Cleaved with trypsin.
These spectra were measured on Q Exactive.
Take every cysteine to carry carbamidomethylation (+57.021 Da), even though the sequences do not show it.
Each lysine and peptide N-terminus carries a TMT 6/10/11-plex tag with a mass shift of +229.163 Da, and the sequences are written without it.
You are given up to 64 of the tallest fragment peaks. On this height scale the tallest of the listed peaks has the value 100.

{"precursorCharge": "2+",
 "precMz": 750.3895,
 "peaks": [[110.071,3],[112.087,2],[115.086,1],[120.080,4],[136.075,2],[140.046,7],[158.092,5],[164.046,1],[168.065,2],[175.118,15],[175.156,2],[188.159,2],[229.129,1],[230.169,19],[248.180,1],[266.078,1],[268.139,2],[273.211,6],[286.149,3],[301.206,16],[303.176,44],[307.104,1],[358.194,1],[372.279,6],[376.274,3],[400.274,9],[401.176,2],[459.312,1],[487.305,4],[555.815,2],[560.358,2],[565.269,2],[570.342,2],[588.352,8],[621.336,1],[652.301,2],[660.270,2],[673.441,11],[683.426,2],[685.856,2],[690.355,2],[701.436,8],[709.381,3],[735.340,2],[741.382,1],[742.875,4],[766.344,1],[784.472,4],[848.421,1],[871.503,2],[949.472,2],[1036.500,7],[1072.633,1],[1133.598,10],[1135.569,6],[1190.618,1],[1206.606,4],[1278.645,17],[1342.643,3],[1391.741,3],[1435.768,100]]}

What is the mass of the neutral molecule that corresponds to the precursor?
Computed: 1498.764 Da. Method: (m/z − 1.00728) × 2.

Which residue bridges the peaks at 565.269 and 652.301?
The difference is 87.032, which corresponds to serine (S), residue mass 87.032.

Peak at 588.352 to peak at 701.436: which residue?
The gap comes to 113.084. The residue that fits is leucine or isoleucine (L/I), residue mass 113.084.

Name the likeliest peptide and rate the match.
AVSTIM(+15.99)SFDGAR
Probability correct: 0.99

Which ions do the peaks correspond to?
175.118 [y1] | 303.176 [y3] | 565.269 [y5] | 652.301 [y6] | 301.206 [b1] | 400.274 [b2] | 487.305 [b3] | 588.352 [b4] | 701.436 [b5] | 158.092 [y1-NH3] | 229.129 [y2-NH3] | 286.149 [y3-NH3] | 401.176 [y4-NH3] | 735.340 [y7-CH4SO] | 848.421 [y8-CH4SO] | 949.472 [y9-CH4SO] | 1036.500 [y10-CH4SO] | 1135.569 [y11-CH4SO] | 570.342 [b4-H2O] | 683.426 [b5-H2O] | 784.472 [b6-CH4SO] | 871.503 [b7-CH4SO] | 1133.598 [b9-CH4SO] | 1190.618 [b10-CH4SO] | 273.211 [a1] | 372.279 [a2] | 459.312 [a3] | 560.358 [a4] | 673.441 [a5] | 741.382 [precursor-H2O 2+] | 112.087 [immonium R-NH3] | 120.080 [immonium F] | 230.169 [tag ion]